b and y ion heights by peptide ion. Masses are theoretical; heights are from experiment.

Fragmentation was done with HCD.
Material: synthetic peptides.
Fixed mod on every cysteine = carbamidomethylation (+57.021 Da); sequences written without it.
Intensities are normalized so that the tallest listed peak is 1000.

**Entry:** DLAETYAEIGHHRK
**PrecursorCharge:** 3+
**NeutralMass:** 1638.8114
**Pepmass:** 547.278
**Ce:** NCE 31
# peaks
[147.113,104] y1
[229.118,361] b2
[300.155,95] b3
[303.214,19] y2
[374.222,41] y6²⁺
[440.273,44] y3
[474.262,61] y8²⁺
[555.794,125] y9²⁺
[577.332,35] y4
[606.318,344] y10²⁺
[634.353,118] y5
[670.839,329] y11²⁺
[706.357,1000] y12²⁺
[747.437,61] y6
[764.346,24] b7
[876.480,52] y7
[947.517,50] y8
$$$$

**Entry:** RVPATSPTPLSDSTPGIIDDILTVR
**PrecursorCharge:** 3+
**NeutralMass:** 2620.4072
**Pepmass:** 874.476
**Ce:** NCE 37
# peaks
[175.119,229] y1
[256.177,132] b2
[274.187,61] y2
[355.203,24] b7²⁺
[375.235,141] y3
[405.727,41] b8²⁺
[424.267,70] b4
[454.253,77] b9²⁺
[488.319,129] y4
[510.795,33] b10²⁺
[525.314,142] b5
[554.311,19] b11²⁺
[601.403,498] y5
[606.353,144] y11²⁺
[612.346,301] b6
[716.430,415] y6
[810.447,847] b8
[831.457,397] y7
[944.541,482] y8
[1020.584,157] b10
[1057.625,106] y9
[1107.616,55] b11
[1114.647,256] y10
[1211.699,1000] y11
[1222.643,209] b12
[1309.675,42] b13
[1312.747,32] y12
[1399.779,55] y13
[1410.722,110] b14
[1514.806,20] y14
[1601.838,19] y15
$$$$

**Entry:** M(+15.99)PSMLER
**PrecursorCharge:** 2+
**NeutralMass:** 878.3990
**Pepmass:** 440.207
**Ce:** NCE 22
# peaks
[175.119,376] y1
[245.095,570] b2
[304.162,622] y2
[332.127,70] b3
[366.689,450] y6²⁺
[417.246,603] y3
[463.168,24] b4
[548.286,401] y4
[576.252,50] b5
[635.318,1000] y5
[705.295,57] b6
[732.371,816] y6
$$$$

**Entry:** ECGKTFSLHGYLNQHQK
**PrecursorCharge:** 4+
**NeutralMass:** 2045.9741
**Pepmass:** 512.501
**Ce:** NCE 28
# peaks
[147.113,332] y1
[206.619,61] y3²⁺
[270.648,60] y4²⁺
[275.171,221] y2
[290.081,148] b2
[327.670,46] y5²⁺
[375.525,685] y9³⁺
[384.212,77] y6²⁺
[412.230,360] y3
[413.219,72] y10³⁺
[442.230,73] y11³⁺
[465.743,72] y7²⁺
[491.253,198] y12³⁺
[494.254,876] y8²⁺
[524.935,240] y13³⁺
[530.748,55] b9²⁺
[540.289,207] y4
[559.258,155] b10²⁺
[562.783,1000] y9²⁺
[567.634,64] y14³⁺
[586.641,633] y15³⁺
[591.611,119] b15³⁺
[634.297,396] b16³⁺
[639.984,242] y16³⁺
[640.790,137] b11²⁺
[654.332,481] y5
[662.841,404] y11²⁺
[697.332,153] b12²⁺
[736.376,137] y12²⁺
[754.354,119] b13²⁺
[767.416,126] y6
[786.900,349] y13²⁺
[810.345,76] b7
[923.429,73] b8
[987.501,147] y8
$$$$